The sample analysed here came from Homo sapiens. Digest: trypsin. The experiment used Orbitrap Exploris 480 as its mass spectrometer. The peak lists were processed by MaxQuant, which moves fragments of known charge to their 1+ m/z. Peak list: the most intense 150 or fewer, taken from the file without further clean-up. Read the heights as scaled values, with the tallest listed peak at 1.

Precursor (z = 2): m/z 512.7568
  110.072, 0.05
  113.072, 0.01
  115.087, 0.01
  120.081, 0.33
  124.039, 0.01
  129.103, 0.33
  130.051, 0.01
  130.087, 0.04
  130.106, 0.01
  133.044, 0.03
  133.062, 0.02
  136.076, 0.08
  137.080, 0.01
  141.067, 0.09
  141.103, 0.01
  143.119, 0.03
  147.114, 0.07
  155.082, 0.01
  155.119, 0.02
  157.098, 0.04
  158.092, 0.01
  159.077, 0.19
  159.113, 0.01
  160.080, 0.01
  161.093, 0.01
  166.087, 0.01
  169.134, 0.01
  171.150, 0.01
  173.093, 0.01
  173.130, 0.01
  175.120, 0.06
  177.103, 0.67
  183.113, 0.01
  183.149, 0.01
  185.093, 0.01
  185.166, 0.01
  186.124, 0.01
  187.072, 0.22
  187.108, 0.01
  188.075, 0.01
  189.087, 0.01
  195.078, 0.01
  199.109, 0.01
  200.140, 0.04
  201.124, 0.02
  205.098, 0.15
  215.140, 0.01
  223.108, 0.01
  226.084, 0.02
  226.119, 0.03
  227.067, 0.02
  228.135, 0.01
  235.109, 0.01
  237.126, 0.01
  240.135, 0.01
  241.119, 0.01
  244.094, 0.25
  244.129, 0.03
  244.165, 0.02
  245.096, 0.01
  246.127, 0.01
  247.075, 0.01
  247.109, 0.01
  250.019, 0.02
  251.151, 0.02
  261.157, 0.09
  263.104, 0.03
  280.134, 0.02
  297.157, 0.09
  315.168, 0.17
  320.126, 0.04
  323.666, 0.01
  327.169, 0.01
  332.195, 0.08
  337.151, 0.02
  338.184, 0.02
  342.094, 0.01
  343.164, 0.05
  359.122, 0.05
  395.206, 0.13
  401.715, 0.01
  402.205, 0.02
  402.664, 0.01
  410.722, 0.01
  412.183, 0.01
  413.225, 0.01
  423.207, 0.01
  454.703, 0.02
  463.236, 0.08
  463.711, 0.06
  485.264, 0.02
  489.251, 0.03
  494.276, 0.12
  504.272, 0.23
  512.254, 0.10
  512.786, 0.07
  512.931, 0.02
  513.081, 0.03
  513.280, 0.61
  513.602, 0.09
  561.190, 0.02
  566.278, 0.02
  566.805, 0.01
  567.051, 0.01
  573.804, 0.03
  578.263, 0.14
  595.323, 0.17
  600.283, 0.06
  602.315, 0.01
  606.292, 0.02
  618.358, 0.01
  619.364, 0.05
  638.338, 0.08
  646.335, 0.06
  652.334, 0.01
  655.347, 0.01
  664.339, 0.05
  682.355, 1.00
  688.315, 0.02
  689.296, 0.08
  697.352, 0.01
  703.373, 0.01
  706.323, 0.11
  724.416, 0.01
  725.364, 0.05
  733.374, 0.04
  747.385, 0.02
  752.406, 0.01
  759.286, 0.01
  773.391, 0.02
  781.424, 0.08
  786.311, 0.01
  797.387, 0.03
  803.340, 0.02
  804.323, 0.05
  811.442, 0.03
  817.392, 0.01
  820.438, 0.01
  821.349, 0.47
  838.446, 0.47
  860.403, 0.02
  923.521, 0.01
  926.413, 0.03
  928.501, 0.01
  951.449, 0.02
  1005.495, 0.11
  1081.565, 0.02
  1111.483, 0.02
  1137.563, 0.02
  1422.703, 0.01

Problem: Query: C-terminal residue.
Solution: The residue is arginine (R).

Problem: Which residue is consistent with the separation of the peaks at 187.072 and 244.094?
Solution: Here the gap is 57.022, a match for glycine (G) with its residue mass of 57.021.

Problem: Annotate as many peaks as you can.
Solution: y1 175.120 | y2 338.184 | y3 395.206 | y4 494.276 | y5 595.323 | y6 682.355 | y7 781.424 | y8 838.446 | b2 187.072 | b3 244.094 | b4 343.164 | y1-NH3 158.092 | y6-H2O 664.339 | y8-H2O 820.438 | y8-H2O++ 410.722 | b3-H2O 226.084 | b5-H2O 412.183 | a2 159.077 | a4 315.168 | internal GVS-H2O 226.119 | internal GVS 244.129 | imm Y 136.076 | imm Y iso1 137.080 | a2 iso1 160.080 | b2 iso1 188.075 | b3 iso1 245.096

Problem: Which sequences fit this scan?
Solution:
1) GEGVSTVGYR: 0.99

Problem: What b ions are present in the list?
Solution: b2, b3 and b4.

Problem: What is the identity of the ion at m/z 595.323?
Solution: What appears at m/z 595.323 is y5, namely the last 5 residues (TVGYR), charge 1+.

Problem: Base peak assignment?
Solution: For m/z 682.355, the assignment is y6: the last 6 residues (STVGYR), charge 1+.